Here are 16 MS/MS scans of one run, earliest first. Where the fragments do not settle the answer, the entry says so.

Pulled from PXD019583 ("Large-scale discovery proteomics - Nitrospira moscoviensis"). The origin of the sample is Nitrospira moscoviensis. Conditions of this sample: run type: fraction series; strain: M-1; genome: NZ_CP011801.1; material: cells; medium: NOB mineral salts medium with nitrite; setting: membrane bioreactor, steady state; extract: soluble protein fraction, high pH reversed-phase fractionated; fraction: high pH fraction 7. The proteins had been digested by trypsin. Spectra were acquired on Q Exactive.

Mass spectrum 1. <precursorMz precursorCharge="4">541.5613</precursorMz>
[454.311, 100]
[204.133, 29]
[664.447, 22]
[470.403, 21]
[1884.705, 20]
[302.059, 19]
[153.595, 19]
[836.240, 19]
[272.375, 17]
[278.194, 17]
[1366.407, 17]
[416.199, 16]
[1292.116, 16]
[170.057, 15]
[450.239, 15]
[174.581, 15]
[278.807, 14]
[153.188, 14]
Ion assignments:
204.133 y2
454.311 b4
664.447 b6
Match: RLIAPLEGTAVHTSLQSALGK selected as M+1 [0.60]

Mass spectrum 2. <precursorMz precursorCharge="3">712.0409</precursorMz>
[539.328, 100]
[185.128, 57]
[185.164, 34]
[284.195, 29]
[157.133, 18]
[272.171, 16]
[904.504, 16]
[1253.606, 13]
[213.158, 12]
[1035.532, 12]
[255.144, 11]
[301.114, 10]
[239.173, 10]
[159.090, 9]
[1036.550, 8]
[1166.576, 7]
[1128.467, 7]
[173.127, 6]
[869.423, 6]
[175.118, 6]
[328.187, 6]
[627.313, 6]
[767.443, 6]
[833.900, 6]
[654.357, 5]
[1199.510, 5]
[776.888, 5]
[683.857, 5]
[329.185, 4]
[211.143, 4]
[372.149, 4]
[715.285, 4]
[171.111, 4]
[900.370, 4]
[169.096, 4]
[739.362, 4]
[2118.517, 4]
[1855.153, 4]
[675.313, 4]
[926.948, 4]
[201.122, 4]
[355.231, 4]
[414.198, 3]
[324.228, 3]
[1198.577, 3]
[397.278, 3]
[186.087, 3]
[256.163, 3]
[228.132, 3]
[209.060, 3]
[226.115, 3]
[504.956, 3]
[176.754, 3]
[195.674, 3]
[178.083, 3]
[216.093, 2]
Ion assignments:
175.118 y1
272.171 y2
539.328 y5
654.357 y6
767.443 y7
904.504 y8
1035.532 y9
1166.576 y10
1253.606 y11
627.313 y11 2+
683.857 y12 2+
833.900 y15 2+
869.423 y16 2+
185.128 b2
284.195 b3
397.278 b4
255.144 y2-NH3
739.362 y13-NH3 2+
157.133 a2
169.096 int. PA
171.111 int. AV
173.127 int. LS-CO
185.164 int. VL-CO
186.087 int. GQ
201.122 int. LS
213.158 int. VL
301.114 int. N[Deamidated]GQ
355.231 int. AVLA
372.149 int. AN[Deamidated]GQ
414.198 int. N[Deamidated]GQL
Match: LAVLAN[Deamidated]GQLSMMHIDPAVPR [0.55] or LAVLANGQ[Deamidated]LSMMHIDPAVPR [0.40]

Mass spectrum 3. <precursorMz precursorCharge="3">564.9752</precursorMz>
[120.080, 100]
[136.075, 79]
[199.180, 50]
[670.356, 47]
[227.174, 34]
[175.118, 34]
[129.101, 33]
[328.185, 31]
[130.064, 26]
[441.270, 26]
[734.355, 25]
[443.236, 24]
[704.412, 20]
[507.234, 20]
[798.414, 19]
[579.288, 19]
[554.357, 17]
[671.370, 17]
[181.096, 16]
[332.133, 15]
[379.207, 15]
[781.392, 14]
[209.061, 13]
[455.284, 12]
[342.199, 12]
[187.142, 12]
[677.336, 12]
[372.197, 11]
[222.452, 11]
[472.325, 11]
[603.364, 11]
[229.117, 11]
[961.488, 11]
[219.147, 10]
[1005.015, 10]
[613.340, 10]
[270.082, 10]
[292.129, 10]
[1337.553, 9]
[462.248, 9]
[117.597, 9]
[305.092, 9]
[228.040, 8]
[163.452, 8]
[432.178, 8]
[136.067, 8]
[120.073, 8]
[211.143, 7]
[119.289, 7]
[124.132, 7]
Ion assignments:
175.118 y1
507.234 y4
677.336 y6
734.355 y7
227.174 b2
441.270 b4
554.357 b5
372.197 y3-CH4SO
443.236 y4-CH4SO
613.340 y6-CH4SO
670.356 y7-CH4SO
798.414 y8-CH4SO
781.392 y14-NH3 2+
199.180 a2
328.185 int. IVD
342.199 int. DLI
136.075 imm. Y
Match: LIVDLIYQGGIANM[Oxidation]R selected as M+1 [0.99]

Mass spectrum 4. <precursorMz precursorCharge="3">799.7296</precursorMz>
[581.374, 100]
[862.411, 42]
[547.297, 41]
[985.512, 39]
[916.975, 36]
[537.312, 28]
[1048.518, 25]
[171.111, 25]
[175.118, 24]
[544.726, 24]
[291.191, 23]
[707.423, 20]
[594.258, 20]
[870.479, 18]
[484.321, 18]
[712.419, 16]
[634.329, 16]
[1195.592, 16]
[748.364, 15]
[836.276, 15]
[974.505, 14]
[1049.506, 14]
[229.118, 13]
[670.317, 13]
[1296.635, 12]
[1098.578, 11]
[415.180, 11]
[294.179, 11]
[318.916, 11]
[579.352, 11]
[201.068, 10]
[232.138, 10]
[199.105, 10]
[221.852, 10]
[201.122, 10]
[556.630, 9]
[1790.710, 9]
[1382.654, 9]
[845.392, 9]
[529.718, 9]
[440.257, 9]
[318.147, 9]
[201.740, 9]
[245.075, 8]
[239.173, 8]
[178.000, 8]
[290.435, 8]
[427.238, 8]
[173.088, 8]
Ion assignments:
175.118 y1
232.138 y2
547.297 y5
634.329 y6
748.364 y7
862.411 y8
1048.518 y10
1195.592 y11
1296.635 y12
171.111 b2
845.392 y8-NH3
Match: VAIDEPTVQM[Oxidation]TFSVNNSPFAGR selected as M+1 [0.90]

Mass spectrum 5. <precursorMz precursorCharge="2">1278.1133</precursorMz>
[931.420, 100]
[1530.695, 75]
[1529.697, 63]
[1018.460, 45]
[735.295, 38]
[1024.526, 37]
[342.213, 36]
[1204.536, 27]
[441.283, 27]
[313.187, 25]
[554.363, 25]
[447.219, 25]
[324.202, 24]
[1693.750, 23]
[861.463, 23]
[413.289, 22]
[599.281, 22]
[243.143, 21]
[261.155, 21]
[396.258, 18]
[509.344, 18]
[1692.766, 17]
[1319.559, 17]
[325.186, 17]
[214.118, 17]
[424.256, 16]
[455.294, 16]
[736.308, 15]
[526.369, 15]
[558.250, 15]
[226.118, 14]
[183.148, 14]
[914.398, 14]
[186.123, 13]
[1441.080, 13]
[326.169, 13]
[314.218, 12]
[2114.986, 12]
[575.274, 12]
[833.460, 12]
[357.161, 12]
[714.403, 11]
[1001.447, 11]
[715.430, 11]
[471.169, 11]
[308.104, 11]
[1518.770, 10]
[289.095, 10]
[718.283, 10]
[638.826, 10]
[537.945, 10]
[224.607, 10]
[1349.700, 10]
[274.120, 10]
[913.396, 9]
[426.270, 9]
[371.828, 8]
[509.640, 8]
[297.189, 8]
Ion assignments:
261.155 y2
447.219 y4
575.274 y5
931.420 y8
1018.460 y9
1204.536 y10
1319.559 y11
1529.697 y13
1692.766 y14
243.143 b2
342.213 b3
441.283 b4
554.363 b5
714.403 b6
861.463 b7
1024.526 b8
1349.700 b11
558.250 y5-NH3
718.283 y6-NH3
914.398 y8-NH3
1001.447 y9-NH3
226.118 b2-NH3
324.202 b3-H2O
325.186 b3-NH3
424.256 b4-NH3
314.218 a3
413.289 a4
526.369 a5
186.123 int. NV-CO
214.118 int. NV
274.120 int. LC[Carbamidomethyl]
289.095 int. C[Carbamidomethyl]Q
308.104 int. C[Carbamidomethyl]F
313.187 int. NVV
326.169 int. PLD
357.161 int. PVC[Carbamidomethyl]
426.270 int. NVVL
471.169 int. C[Carbamidomethyl]FY
599.281 int. PLDWS
1530.695 y13 M+1
Match: KNVVLC[Carbamidomethyl]FYPLDWSPVC[Carbamidomethyl]QGENK selected as M+2 [0.99]

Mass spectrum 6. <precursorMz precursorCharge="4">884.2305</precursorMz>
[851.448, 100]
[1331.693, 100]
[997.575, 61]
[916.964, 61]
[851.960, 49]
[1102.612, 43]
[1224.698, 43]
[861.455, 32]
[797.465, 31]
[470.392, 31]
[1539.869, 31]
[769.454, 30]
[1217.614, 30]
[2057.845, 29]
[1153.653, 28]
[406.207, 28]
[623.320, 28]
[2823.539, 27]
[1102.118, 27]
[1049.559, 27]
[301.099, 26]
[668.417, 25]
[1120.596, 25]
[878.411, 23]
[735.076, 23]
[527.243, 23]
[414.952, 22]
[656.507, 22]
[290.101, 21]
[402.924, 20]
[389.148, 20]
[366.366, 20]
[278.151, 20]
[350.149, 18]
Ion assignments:
797.465 y7
997.575 y9
1153.653 y11
1224.698 y12
1539.869 y15
668.417 b6
769.454 b7
1331.693 b12
Match: VRELGITVGQYDPGPLNAITDVAGVTVGHTTLIR selected as M+1 [0.55] or VRELGITVGQYDPGPLN[Deamidated]AITDVAGVTVGHTTLIR [0.05]

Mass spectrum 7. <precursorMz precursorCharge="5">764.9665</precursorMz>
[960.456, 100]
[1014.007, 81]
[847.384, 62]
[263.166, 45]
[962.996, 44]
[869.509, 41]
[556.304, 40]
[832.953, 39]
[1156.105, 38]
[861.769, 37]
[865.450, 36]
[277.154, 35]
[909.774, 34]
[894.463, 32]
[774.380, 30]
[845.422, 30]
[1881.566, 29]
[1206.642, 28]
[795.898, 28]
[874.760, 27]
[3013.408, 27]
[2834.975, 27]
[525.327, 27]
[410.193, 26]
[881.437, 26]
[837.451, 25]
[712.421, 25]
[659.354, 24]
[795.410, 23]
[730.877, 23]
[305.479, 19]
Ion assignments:
525.327 y4
263.166 y4 2+
730.877 y13 2+
894.463 y16 2+
962.996 y17 2+
861.769 y25 3+
909.774 y27 3+
847.384 b7
960.456 b8
556.304 y10-H2O 2+
Match: SM[Oxidation]RPDMILMSGGTDGGAVTHVVEMAEYVAAAEPRPR selected as M+3 [0.30] or SMRPDM[Oxidation]ILMSGGTDGGAVTHVVEMAEYVAAAEPRPR selected as M+3 [0.30]

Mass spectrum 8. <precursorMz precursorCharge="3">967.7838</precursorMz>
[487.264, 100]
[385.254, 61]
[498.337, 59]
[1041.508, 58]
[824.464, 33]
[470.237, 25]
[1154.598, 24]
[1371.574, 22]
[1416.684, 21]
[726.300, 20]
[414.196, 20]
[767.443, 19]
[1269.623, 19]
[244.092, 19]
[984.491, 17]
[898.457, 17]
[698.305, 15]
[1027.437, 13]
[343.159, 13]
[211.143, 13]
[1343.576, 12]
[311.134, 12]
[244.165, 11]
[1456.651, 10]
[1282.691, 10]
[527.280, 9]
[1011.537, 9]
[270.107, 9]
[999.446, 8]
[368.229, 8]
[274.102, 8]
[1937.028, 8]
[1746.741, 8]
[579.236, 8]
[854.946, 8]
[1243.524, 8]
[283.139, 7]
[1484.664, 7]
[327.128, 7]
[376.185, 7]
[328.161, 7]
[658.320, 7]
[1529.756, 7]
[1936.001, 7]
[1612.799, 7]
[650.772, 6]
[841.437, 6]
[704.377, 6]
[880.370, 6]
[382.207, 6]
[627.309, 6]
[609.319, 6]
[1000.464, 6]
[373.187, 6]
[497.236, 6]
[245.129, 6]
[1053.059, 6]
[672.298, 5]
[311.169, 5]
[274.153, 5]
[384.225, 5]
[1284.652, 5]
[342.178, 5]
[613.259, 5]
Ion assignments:
385.254 y3
498.337 y4
767.443 y7
384.225 y7 2+
824.464 y8
984.491 y9
1041.508 y10
1154.598 y11
1269.623 y12
1416.684 y13
1529.756 y14
579.236 b4
726.300 b5
880.370 b7
1027.437 b8
1243.524 b10
650.772 b11 2+
1371.574 b12
1484.664 b13
1746.741 b15
368.229 y3-NH3
613.259 b10-H2O 2+
698.305 a5
999.446 a8
1343.576 a12
211.143 int. IP
245.129 int. FP
270.107 int. PGD
274.102 int. SEG
327.128 int. GPGD
376.185 int. IFD
Match: FRDC[Carbamidomethyl]FPGFSEGAIFDLGC[Carbamidomethyl]GPGDIPIR selected as M+1 [0.99]

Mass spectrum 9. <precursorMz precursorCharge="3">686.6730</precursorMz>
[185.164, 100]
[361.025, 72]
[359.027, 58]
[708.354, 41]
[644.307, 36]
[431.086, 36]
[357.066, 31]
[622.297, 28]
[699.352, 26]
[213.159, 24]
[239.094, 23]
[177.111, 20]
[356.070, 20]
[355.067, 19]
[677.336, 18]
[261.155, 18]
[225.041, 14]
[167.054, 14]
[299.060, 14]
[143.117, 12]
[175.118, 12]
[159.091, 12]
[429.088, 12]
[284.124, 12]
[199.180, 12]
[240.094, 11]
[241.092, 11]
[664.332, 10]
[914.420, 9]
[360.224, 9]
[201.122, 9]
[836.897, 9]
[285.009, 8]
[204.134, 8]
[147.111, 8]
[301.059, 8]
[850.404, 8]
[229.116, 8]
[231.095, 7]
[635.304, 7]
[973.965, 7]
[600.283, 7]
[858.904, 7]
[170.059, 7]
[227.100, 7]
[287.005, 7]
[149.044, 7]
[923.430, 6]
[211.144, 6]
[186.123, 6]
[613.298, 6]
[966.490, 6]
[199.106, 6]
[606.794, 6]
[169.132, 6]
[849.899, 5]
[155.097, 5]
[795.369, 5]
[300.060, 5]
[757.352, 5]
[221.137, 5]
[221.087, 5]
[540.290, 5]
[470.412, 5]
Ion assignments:
147.111 y1
204.134 y2
261.155 y3
360.224 y4
708.354 y13 2+
858.904 y15 2+
923.430 y16 2+
213.159 b2
186.123 y2-H2O
699.352 y13-H2O 2+
757.352 y14-NH3 2+
849.899 y15-H2O 2+
850.404 y15-NH3 2+
914.420 y16-H2O 2+
185.164 a2
159.091 imm. W
Match: LVEWDPYSLTILTEVGGK with a calcium ion in place of two protons (+37.947 Da) (unlocalised) [0.40]

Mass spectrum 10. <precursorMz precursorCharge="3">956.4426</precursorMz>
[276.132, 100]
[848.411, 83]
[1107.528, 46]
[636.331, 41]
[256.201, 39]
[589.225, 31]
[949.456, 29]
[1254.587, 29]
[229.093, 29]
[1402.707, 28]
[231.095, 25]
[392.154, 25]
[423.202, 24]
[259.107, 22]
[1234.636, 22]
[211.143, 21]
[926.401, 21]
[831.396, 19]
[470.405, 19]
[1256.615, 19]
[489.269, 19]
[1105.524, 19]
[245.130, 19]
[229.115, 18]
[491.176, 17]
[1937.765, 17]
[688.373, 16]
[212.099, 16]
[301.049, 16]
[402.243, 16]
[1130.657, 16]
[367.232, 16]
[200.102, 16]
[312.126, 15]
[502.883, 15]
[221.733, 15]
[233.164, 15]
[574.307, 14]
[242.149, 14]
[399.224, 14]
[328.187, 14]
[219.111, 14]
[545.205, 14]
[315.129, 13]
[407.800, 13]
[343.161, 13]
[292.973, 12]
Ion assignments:
489.269 y4
636.331 y5
848.411 y7
949.456 y8
1107.528 y10
1254.587 y11
276.132 b2
423.202 b3
831.396 y7-NH3
259.107 b2-NH3
343.161 int. NDL
589.225 int. PDFND
Match: FQFADTTDMNQSLLFGTTPDFNDLK selected as M+1 [0.85]

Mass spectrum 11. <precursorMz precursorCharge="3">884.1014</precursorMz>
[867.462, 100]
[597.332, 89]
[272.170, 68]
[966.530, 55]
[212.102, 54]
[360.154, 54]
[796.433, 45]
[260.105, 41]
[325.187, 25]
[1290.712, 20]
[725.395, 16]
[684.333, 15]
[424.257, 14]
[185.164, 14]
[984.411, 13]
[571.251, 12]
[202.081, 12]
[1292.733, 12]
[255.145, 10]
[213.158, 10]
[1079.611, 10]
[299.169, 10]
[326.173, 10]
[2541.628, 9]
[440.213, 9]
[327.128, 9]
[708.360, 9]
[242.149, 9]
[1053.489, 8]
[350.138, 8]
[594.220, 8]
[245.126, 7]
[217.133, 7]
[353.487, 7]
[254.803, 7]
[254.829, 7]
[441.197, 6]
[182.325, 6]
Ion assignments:
272.170 y2
597.332 y5
299.169 y5 2+
725.395 y6
796.433 y7
867.462 y8
966.530 y9
1079.611 y10
1290.712 y12
260.105 b2
984.411 b8
255.145 y2-NH3
708.360 y6-NH3
185.164 int. LV-CO
212.102 int. PN
213.158 int. LV
242.149 int. QL
325.187 int. PNL
327.128 int. DPN
360.154 int. FDP
440.213 int. DPNL
Match: MQLSDFDFP[Oxidation]FDPNLVAAQPVEPR selected as M+1 [0.85]

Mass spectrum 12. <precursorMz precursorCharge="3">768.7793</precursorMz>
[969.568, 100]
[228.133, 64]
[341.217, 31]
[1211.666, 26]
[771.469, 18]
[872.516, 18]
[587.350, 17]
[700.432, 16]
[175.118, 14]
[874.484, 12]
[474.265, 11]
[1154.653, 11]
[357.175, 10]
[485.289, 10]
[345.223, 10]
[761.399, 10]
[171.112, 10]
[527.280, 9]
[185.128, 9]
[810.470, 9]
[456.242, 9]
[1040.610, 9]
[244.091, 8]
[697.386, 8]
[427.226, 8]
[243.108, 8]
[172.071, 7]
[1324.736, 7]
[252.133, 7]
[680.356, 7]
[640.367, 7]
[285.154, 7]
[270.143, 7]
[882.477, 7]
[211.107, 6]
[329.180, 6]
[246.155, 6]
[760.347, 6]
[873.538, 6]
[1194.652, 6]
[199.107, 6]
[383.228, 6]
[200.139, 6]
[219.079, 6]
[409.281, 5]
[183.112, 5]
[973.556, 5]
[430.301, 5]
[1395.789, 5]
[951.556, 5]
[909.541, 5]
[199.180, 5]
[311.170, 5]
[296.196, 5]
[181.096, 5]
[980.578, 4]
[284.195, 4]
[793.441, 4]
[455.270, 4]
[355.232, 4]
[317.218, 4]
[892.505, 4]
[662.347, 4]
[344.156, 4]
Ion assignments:
175.118 y1
246.155 y2
345.223 y3
474.265 y4
587.350 y5
700.432 y6
771.469 y7
872.516 y8
969.568 y9
485.289 y9 2+
1040.610 y10
1154.653 y11
1211.666 y12
1395.789 y14
228.133 b2
341.217 b3
697.386 b7
810.470 b8
909.541 b9
980.578 b10
951.556 y9-H2O
1194.652 y12-NH3
973.556 y20-H2O 2+
211.107 b2-NH3
680.356 b7-NH3
793.441 b8-NH3
892.505 b9-NH3
200.139 a2
171.112 int. VA
172.071 int. GN
181.096 int. PT-H2O
185.128 int. AI
199.107 int. PT
243.108 int. GNA
244.091 int. N[Deamidated]GA
252.133 int. APT-H2O
270.143 int. APT
284.195 int. AIV
285.154 int. IGN
355.232 int. AIVA
357.175 int. LN[Deamidated]GA
383.228 int. PTAL
456.242 int. NLLN[Deamidated]
Match: LNLLN[Deamidated]GAIVAIGNAPTALLEVAR [0.95]

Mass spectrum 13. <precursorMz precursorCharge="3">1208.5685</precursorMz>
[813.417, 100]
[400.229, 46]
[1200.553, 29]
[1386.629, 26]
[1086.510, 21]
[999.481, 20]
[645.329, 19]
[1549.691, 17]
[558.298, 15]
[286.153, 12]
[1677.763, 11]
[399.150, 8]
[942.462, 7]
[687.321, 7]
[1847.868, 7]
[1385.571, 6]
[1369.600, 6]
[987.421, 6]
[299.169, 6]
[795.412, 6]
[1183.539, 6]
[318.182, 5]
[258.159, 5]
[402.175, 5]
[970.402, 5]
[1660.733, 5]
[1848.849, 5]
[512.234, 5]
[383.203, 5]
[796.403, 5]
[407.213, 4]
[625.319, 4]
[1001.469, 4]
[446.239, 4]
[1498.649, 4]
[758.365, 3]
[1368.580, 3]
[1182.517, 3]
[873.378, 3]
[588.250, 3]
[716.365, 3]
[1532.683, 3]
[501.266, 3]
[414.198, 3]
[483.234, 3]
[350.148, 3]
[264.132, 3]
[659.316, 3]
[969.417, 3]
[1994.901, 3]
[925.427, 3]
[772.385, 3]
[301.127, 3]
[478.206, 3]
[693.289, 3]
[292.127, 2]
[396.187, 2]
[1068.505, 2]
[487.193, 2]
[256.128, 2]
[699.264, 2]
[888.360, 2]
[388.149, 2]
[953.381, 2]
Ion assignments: none made
Match: not identified

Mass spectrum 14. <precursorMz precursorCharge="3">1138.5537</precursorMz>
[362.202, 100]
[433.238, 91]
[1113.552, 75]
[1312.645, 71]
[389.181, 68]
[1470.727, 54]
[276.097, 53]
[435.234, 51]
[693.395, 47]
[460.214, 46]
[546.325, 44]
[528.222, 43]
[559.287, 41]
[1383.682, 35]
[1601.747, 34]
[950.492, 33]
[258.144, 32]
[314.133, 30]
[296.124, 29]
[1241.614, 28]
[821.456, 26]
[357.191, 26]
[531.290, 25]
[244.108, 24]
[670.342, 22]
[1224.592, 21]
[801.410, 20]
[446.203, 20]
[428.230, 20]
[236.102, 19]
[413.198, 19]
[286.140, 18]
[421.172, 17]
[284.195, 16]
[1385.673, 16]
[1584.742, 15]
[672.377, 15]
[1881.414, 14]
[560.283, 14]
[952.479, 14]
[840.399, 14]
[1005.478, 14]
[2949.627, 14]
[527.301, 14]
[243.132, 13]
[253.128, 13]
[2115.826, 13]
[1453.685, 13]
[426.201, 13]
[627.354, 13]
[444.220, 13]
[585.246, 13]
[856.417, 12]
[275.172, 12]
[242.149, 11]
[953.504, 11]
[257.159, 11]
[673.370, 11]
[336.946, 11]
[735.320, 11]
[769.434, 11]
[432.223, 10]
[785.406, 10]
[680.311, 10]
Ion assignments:
275.172 y2
362.202 y3
433.238 y4
546.325 y5
693.395 y6
821.456 y7
950.492 y8
1113.552 y9
1241.614 y10
1312.645 y11
1383.682 y12
1470.727 y13
1601.747 y14
276.097 b2
389.181 b3
460.214 b4
559.287 b5
672.377 b6
801.410 b7
257.159 y2-H2O
258.144 y2-NH3
1224.592 y10-NH3
1453.685 y13-NH3
1584.742 y14-NH3
432.223 a4
531.290 a5
243.132 int. IE
284.195 int. IAV
286.140 int. DGL
296.124 int. PSE-H2O
314.133 int. PSE
421.172 int. QYE
585.246 int. PSEVDG
Match: GW[Dioxidation]IAVIELSNPSEVDGLMSAAQYEQFLASQK [0.85]

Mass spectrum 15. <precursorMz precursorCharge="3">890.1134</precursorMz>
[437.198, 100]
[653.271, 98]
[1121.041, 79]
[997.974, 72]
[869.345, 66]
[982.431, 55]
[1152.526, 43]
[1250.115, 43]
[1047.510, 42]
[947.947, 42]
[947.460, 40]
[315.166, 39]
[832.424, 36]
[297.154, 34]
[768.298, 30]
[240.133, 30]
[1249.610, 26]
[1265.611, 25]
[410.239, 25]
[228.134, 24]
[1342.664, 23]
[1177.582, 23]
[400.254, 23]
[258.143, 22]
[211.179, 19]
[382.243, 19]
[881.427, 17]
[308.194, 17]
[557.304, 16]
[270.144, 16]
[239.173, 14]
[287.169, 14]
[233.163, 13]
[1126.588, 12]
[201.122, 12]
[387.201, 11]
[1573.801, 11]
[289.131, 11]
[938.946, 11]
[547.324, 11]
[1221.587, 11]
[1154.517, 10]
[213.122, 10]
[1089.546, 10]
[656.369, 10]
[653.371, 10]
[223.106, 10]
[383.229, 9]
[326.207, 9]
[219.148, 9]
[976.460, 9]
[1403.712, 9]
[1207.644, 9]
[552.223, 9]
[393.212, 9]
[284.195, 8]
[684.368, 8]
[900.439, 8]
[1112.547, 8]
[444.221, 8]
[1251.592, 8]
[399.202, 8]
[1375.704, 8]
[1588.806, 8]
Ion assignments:
437.198 y3
552.223 y4
653.271 y5
768.298 y6
869.345 y7
982.431 y8
1152.526 y10
1265.611 y11
832.424 y14 2+
947.460 y16 2+
997.974 y17 2+
1047.510 y18 2+
1121.041 y19 2+
1177.582 y20 2+
1249.610 y22 2+
228.134 b3
315.166 b4
1403.712 b13
1573.801 b15
289.131 y2-NH3
881.427 y15-NH3 2+
938.946 y16-NH3 2+
297.154 b4-H2O
410.239 b5-H2O
557.304 b6-H2O
656.369 b7-H2O
287.169 a4
201.122 int. SL
240.133 int. IGS-H2O
258.143 int. IGS
284.195 int. IIG
1250.115 y22 2+ M+1
Match: GIGSLFVTN[Deamidated]DREIIGILTDTDMMR [0.90]

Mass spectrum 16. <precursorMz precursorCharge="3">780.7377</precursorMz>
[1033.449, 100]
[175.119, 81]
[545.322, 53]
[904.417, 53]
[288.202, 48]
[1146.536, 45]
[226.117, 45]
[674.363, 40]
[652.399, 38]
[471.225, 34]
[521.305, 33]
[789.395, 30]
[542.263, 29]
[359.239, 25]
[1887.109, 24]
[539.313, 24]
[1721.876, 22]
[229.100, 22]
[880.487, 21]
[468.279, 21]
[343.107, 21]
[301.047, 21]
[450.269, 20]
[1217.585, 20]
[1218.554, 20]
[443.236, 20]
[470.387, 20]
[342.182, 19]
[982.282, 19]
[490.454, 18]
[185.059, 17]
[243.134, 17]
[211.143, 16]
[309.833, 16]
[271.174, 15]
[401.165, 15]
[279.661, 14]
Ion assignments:
175.119 y1
288.202 y2
359.239 y3
545.322 y4
674.363 y5
789.395 y6
904.417 y7
1033.449 y8
1146.536 y9
1217.585 y10
468.279 b5
652.399 b7
880.487 b9
271.174 y2-NH3
450.269 b5-H2O
229.100 int. PM
243.134 int. LE
342.182 int. PML
471.225 int. PMLE
542.263 int. PMLEA
Match: IGPSILAPMLEALEDDEWAIR selected as M+1 [0.98]